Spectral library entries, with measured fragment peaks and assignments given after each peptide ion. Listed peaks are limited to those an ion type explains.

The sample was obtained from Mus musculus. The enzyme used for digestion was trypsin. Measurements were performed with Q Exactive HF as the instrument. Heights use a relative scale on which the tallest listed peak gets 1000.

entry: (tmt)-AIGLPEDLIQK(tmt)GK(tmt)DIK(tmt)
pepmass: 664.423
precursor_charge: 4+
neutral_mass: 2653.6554
ions:
  - {mz: 199.108, intensity: 58, label: "int PE-CO"}
  - {mz: 227.103, intensity: 98, label: "int PE"}
  - {mz: 230.170, intensity: 1000, label: "cleaved tag"}
  - {mz: 273.213, intensity: 199, label: "a1"}
  - {mz: 301.207, intensity: 426, label: "b1"}
  - {mz: 342.130, intensity: 309, label: "int PED"}
  - {mz: 376.276, intensity: 323, label: "y1"}
  - {mz: 386.297, intensity: 95, label: "a2"}
  - {mz: 414.292, intensity: 243, label: "b2"}
  - {mz: 455.214, intensity: 76, label: "int LPED"}
  - {mz: 471.313, intensity: 596, label: "b3"}
  - {mz: 489.360, intensity: 396, label: "y2"}
  - {mz: 509.837, intensity: 71, label: "y5²⁺"}
  - {mz: 556.403, intensity: 237, label: "a4"}
  - {mz: 577.389, intensity: 211, label: "y9³⁺"}
  - {mz: 584.397, intensity: 661, label: "b4"}
  - {mz: 604.387, intensity: 85, label: "y3"}
  - {mz: 688.466, intensity: 79, label: "y6²⁺"}
  - {mz: 691.097, intensity: 100, label: "y12³⁺"}
  - {mz: 691.431, intensity: 152, label: "y12³⁺+i"}
  - {mz: 752.496, intensity: 76, label: "y7²⁺"}
  - {mz: 809.037, intensity: 62, label: "y8²⁺"}
  - {mz: 865.582, intensity: 52, label: "y9²⁺"}
  - {mz: 925.520, intensity: 317, label: "b7"}
  - {mz: 1018.669, intensity: 83, label: "y5"}
  - {mz: 1036.141, intensity: 119, label: "y12²⁺"}
  - {mz: 1038.604, intensity: 75, label: "b8"}
Estimated confidence: 99%

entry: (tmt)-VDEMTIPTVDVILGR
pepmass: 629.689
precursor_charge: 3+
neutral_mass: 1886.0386
ions:
  - {mz: 158.092, intensity: 99, label: "y1-NH3"}
  - {mz: 171.113, intensity: 380, label: "int LG"}
  - {mz: 175.119, intensity: 295, label: "y1"}
  - {mz: 181.097, intensity: 215, label: "int PT-H2O"}
  - {mz: 199.108, intensity: 127, label: "int PT"}
  - {mz: 215.103, intensity: 93, label: "int VD"}
  - {mz: 230.170, intensity: 813, label: "cleaved tag"}
  - {mz: 316.150, intensity: 94, label: "int TVD"}
  - {mz: 328.197, intensity: 126, label: "y3-NH3"}
  - {mz: 329.238, intensity: 220, label: "b1"}
  - {mz: 413.203, intensity: 455, label: "int PTVD"}
  - {mz: 444.266, intensity: 892, label: "b2"}
  - {mz: 458.308, intensity: 124, label: "y4"}
  - {mz: 545.313, intensity: 227, label: "a3"}
  - {mz: 557.377, intensity: 466, label: "y5"}
  - {mz: 573.308, intensity: 1000, label: "b3"}
  - {mz: 672.403, intensity: 326, label: "y6"}
  - {mz: 676.353, intensity: 282, label: "a4"}
  - {mz: 704.349, intensity: 557, label: "b4"}
  - {mz: 771.470, intensity: 258, label: "y7"}
  - {mz: 777.401, intensity: 101, label: "a5"}
  - {mz: 787.387, intensity: 610, label: "b5-H2O"}
  - {mz: 805.396, intensity: 381, label: "b5"}
  - {mz: 872.516, intensity: 246, label: "y8"}
  - {mz: 969.571, intensity: 549, label: "y9"}
Estimated confidence: 99%

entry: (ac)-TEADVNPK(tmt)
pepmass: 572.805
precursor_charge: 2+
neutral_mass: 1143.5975
ions:
  - {mz: 144.066, intensity: 83, label: "b1"}
  - {mz: 230.170, intensity: 1000, label: "cleaved tag"}
  - {mz: 255.097, intensity: 717, label: "b2-H2O"}
  - {mz: 273.108, intensity: 179, label: "b2"}
  - {mz: 298.103, intensity: 292, label: "int EAD-H2O"}
  - {mz: 316.114, intensity: 234, label: "int EAD"}
  - {mz: 344.145, intensity: 159, label: "b3"}
  - {mz: 376.276, intensity: 666, label: "y1"}
  - {mz: 473.328, intensity: 996, label: "y2"}
  - {mz: 570.344, intensity: 55, label: "y3-NH3"}
  - {mz: 587.372, intensity: 118, label: "y3"}
Estimated confidence: 99%